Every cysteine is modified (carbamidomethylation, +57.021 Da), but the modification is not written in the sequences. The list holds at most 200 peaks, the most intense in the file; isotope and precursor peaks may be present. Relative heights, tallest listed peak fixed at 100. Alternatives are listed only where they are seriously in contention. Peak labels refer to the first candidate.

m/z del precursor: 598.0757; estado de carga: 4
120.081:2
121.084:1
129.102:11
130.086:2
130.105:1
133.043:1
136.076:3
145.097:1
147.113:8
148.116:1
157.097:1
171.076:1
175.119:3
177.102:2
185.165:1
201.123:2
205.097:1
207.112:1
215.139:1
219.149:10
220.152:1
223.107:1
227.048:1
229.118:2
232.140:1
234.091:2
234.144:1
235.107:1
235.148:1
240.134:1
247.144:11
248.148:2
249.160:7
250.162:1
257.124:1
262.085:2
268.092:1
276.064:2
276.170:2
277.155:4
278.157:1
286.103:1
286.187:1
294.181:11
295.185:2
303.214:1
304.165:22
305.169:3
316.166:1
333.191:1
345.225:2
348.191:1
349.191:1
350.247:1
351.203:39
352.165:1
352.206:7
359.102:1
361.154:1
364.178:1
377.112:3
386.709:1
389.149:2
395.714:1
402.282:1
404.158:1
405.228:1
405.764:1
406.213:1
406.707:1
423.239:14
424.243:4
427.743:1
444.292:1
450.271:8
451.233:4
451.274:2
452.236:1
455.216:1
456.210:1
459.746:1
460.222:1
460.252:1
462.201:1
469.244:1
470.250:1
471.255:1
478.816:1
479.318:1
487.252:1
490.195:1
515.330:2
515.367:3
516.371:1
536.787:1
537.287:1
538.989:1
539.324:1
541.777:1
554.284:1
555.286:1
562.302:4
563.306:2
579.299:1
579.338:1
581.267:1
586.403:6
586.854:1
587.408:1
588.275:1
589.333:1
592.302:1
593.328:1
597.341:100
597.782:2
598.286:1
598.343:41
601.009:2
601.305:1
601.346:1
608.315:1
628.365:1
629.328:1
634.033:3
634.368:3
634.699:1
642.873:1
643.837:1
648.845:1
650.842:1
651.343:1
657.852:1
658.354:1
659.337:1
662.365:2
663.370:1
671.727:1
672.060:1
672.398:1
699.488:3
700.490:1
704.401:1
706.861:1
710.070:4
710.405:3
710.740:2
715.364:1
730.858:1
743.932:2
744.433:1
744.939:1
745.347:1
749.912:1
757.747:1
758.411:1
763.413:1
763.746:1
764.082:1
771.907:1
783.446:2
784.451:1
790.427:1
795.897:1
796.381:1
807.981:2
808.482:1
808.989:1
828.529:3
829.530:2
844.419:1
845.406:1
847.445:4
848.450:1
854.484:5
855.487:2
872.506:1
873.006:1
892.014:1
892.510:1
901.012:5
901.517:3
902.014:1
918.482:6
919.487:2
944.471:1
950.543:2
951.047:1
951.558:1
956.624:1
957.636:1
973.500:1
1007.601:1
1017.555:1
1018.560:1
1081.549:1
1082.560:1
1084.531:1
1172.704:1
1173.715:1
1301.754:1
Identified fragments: 133.043: C(cam) immonium; 175.119: y1; 234.091: a2; 262.085: b2; 286.187: y2-17; 303.214: y2; 350.247: y6(2+); 359.102: b3-18; 377.112: b3; 402.282: y3; 405.764: y7-18(2+); 462.201: a4; 478.816: y8(2+); 479.318: y8(2+) iso1; 490.195: b4; 515.367: y4; 516.371: y4 iso1; 538.989: y14(3+); 539.324: y14(3+) iso1; 586.403: y5; 586.854: y10(2+); 587.408: y5 iso1; 601.009: y16(3+); 601.346: y16(3+) iso1; 634.033: y17(3+); 634.368: y17(3+) iso1; 634.699: y17(3+) iso2; 671.727: y18(3+); 672.060: y18(3+) iso1; 672.398: y18(3+) iso2; 699.488: y6; 700.490: y6 iso1; 710.070: y19(3+); 710.405: y19(3+) iso1; 710.740: y19(3+) iso2; 743.932: y13(2+); 744.433: y13(2+) iso1; 744.939: y13(2+) iso2; 763.413: y20(3+); 763.746: y20(3+) iso1; 764.082: y20(3+) iso2; 807.981: y14(2+); 808.482: y14(2+) iso1; 808.989: y14(2+) iso2; 828.529: y7; 829.530: y7 iso1; 872.506: y15(2+); 873.006: y15(2+) iso1; 892.014: y16-18(2+); 892.510: y16-18(2+) iso1; 901.012: y16(2+); 901.517: y16(2+) iso1; 902.014: y16(2+) iso2; 950.543: y17(2+); 951.047: y17(2+) iso1; 956.624: y8; 1172.704: y10; 1173.715: y10 iso1
Candidate peptides:
1. TCDLVGEKGKESEKELALVKR (prob. 99%)
Modified residues: only the fixed ones
Chemical formula: C101H177N29O35S
Share of listed intensity explained: 17%
Backbone bonds with an ion: 17 of 20
Protein match: Cation-dependent mannose-6-phosphate receptor (M6PR, P20645)
Location: 31-51
Species: Homo sapiens

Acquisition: The sample was taken from Homo sapiens. Conditions of this sample: clinical group: histologically normal; time: fetal; material: ovary; extract: basic reversed-phase peptide fractionation; method: basic reversed-phase fractionation, LTQ Orbitrap Elite; fraction: 14. The digesting enzyme was trypsin. Fragmentation mode: HCD.